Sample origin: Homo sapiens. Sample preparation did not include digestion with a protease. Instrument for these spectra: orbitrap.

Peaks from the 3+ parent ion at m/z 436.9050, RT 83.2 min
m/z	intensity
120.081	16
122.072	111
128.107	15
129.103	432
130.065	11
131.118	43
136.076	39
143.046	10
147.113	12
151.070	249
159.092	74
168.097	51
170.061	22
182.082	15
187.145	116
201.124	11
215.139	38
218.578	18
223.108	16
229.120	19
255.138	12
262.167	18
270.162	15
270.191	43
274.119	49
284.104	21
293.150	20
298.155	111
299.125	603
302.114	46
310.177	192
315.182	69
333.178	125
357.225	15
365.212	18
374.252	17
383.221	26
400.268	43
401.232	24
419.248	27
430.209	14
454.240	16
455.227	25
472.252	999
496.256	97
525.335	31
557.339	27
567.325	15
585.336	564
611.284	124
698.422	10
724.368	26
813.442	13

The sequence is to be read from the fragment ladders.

For precursor m/z 436.9050 and charge 3+: neutral mass 1307.693 Da.

y series (read from the C-terminus; start 19.018, water plus a proton):
y1 182.082: +163.064 = Y
y2 310.177: +128.095 = K
y3 496.256: +186.079 = W
y4 611.284: +115.028 = D
y5 724.368: +113.084 = L/I
From the end of the y ladder to the whole peptide (MH+): 584.33 = an unassigned stretch

The b ions, taken from the N-terminus, build up from a proton (1.007):
b2 270.191: +269.184 = maybe L/I + R; order not shown
b3 357.225: +87.034 = S
b4 472.252: +115.027 = D
b5 585.336: +113.084 = L/I
b6 698.422: +113.086 = L/I
b7 813.442: +115.020 = D
MH+ - H2O - last b ion: 477.25 = an unassigned stretch

What the steps support is {269.184}SDLLDWKY; they leave the rest open. Read L as L or I.

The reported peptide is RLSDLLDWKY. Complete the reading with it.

269.184 = RL (calculated 269.185)
The whole peptide comes to 1307.687 Da, against 1307.693 measured.

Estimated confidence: confident, 99%
Identified fragments: 136.076 (imm(Y)) | 159.092 (imm(W)) | 182.082 (y1) | 201.124 (internal LS) | 229.120 (internal DL) | 270.191 (b2) | 274.119 (internal DW-CO) | 293.150 (y2-NH3) | 302.114 (internal DW) | 310.177 (y2) | 315.182 (internal WK) | 357.225 (b3) | 430.209 (internal DWK) | 454.240 (b4-H2O) | 455.227 (b4-NH3) | 472.252 (b4) | 496.256 (y3) | 557.339 (a5) | 567.325 (b5-H2O) | 585.336 (b5) | 611.284 (y4) | 698.422 (b6) | 724.368 (y5) | 813.442 (b7)